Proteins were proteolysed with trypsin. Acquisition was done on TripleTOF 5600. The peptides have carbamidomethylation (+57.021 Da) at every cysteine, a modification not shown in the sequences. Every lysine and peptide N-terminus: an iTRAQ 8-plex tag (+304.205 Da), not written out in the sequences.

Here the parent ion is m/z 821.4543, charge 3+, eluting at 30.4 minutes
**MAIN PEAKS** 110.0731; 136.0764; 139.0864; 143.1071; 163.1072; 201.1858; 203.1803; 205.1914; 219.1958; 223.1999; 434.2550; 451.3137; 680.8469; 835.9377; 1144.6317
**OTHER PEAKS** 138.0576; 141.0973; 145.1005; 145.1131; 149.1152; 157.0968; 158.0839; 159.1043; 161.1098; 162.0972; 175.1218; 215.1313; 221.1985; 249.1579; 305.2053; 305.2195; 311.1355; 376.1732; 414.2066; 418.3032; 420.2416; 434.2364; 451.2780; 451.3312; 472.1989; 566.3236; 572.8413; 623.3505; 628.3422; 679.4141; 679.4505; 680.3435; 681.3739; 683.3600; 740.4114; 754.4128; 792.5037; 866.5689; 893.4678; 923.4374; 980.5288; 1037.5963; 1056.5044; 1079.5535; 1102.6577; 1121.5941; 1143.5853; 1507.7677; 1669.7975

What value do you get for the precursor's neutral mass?
Neutral mass = 3 × (m/z − 1.00728) = 2461.341 Da.

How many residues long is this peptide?
12 residues long.

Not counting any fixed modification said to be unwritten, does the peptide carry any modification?
No, nothing to report.

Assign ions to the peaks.
136.0764 is imm(Y); 434.2550 is b1; 451.3137 is y1; 623.3505 is b5^2+; 754.4128 is b7^2+; 792.5037 is y4; 835.9377 is b8^2+; 866.5689 is b2; 1102.6577 is y6; 1144.6317 is b4; 1507.7677 is b7

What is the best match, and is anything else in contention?
EKYDTDFYILDK
Posterior probability: 0.99